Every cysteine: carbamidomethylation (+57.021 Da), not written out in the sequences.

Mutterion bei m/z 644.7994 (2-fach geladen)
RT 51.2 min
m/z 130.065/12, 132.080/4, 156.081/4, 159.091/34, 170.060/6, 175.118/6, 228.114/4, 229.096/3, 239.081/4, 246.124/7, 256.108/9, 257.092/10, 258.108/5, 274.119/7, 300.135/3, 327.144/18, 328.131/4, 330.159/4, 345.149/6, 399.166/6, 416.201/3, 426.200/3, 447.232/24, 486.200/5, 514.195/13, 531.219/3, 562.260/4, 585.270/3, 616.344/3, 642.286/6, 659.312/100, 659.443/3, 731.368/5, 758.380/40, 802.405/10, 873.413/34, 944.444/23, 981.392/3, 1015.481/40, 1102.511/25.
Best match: WSAADVPDQSGR
Chance of being right: 0.99
Modified residues: none | Molecular formula: C54H81N17O20 | Matched intensity: 77% | Bond coverage: 9 of 11 | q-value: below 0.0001 | Source protein: Probable dehydrogenase/reductase (Rv0439c, O53726) | Protein positions: 11-22
Fragment annotation: 659.312 is y6 | 1015.481 is y10 | 758.380 is y7 | 873.413 is y8 | 159.091 is immonium W | 1102.511 is y11 | 447.232 is y4 | 944.444 is y9 | 327.144 is b3-H2O | 256.108 is b2-H2O | 246.124 is a2 | 274.119 is b2 | 642.286 is y6-NH3 | 175.118 is y1 | 258.108 is int(AAD) | 562.260 is y5 | 330.159 is y6^2 | 531.219 is b5

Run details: Sample source (organism): Mycobacterium tuberculosis H37Rv. Protease for the digest: trypsin. The measurements were made on Orbitrap Eclipse.